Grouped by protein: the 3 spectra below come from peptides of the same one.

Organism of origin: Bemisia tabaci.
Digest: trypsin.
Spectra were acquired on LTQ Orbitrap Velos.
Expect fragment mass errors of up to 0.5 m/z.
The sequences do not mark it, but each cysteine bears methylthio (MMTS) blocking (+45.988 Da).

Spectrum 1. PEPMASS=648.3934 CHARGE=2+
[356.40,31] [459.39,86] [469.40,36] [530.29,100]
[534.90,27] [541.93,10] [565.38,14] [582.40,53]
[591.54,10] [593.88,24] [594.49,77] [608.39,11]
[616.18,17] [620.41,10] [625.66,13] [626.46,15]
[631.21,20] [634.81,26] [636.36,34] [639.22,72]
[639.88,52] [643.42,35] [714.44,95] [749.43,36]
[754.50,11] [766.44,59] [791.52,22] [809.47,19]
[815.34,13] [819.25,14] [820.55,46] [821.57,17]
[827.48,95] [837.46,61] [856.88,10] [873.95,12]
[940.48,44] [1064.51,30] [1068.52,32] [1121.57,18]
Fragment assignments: 459.39 y4, 530.29 y5 +A, 643.42 y6 +L, 714.44 y7 +A, 827.48 y8 +L, 940.48 y9 +I, 1068.52 y10 +Q, 534.90 y10++, 591.54 y11++ +L, 469.40 b4, 582.40 b5 +L, 766.44 b7 +AL, 837.46 b8 +A, 1064.51 b10 +NL, 1121.57 b11 +G, 565.38 b5-NH3, 636.36 b6-NH3, 749.43 b7-NH3, 809.47 a8 or y8-H2O, 639.22 precursor-H2O++
ID: NLQILALANLGR, firm, 99%

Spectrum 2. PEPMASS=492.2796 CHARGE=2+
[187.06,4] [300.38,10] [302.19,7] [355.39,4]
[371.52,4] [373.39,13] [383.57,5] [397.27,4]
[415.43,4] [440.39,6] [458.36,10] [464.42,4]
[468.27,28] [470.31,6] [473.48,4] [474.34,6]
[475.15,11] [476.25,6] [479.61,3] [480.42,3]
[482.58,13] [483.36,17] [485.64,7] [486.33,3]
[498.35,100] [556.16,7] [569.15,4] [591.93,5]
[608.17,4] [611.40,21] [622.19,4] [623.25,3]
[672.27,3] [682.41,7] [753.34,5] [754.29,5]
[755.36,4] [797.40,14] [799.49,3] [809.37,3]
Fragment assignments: 498.35 y4, 611.40 y5 +L, 682.41 y6 +A, 797.40 y7 +D, 187.06 b2 +AD, 302.19 b3 +D, 373.39 b4 +A, 486.33 b5 +L, 809.37 b8 +PLL, 468.27 b5-H2O, 483.36 precursor-H2O++
ID: ADDALPLLR, firm, 99%

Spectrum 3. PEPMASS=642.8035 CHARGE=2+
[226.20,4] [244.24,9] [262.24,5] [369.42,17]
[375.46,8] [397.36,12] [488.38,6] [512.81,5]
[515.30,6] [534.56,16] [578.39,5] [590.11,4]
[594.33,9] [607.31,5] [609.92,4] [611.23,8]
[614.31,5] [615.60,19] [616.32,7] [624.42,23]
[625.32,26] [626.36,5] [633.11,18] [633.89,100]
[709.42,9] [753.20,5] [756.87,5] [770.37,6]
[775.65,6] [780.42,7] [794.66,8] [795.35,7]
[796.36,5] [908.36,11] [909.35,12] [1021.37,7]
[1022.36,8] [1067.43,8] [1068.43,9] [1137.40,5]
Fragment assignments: 515.30 y4, 709.42 y6 +GH, 780.42 y7 +A, 909.35 y8 +E, 512.81 y9++ +D, 578.39 y10++ +M, 633.11 b6, 770.37 b7 +H, 369.42 y3-H2O, 1137.40 y10-H2O, 633.89 precursor-H2O++
ID: EMDEAGHQLVR, firm, 99%

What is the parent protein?
Pentatricopeptide repeat-containing protein 2, mitochondrial (BEMITA_LOCUS13126, A0A9P0F763).

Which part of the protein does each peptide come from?
EMDEAGHQLVR (214-224), NLQILALANLGR (260-271), ADDALPLLR (272-280).

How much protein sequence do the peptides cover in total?
32 of 452 residues; coverage 7%.